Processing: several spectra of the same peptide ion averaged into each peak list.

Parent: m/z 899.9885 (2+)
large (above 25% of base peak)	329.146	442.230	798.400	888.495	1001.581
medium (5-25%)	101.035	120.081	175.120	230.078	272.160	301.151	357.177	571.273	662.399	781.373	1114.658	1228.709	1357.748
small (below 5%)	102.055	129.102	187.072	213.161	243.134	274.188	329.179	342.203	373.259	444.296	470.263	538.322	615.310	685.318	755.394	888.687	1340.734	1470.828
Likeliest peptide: (+43.01)-GEVLENLIPEAFAVVR, probability 0.99
Modifications: carbamylation on the N-terminus; Elemental formula: C81H131N21O25; Theoretical neutral mass: 1797.9625 Da; Matched intensity: 95%; Cleavages seen: 13 of 15; Protein match: Protein translocase subunit SecA (secA, P10408); Protein positions: 57-72; Order not shown by the fragments: P9-E10, A11-F12
Ion assignments:
- b1, 101.035
- imm. E, 102.055
- imm. F, 120.081
- y1, 175.120
- int VL, 213.161
- b2, 230.078
- int LE, 243.134
- y2, 274.188
- a3, 301.151
- b3, 329.146
- int EVL, 342.203
- int LEN, 357.177
- y3, 373.259
- b4, 442.230
- y4, 444.296
- int LENL, 470.263
- b5, 571.273
- int PEAFAV, 615.310
- y6, 662.399
- b6, 685.318
- b7-NH3, 781.373
- b7, 798.400
- y8, 888.495
- y9, 1001.581
- y10, 1114.658
- y11, 1228.709
- y12-NH3, 1340.734
- y12, 1357.748
- y13, 1470.828

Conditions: The material is from Escherichia coli. Peptides were fragmented with HCD.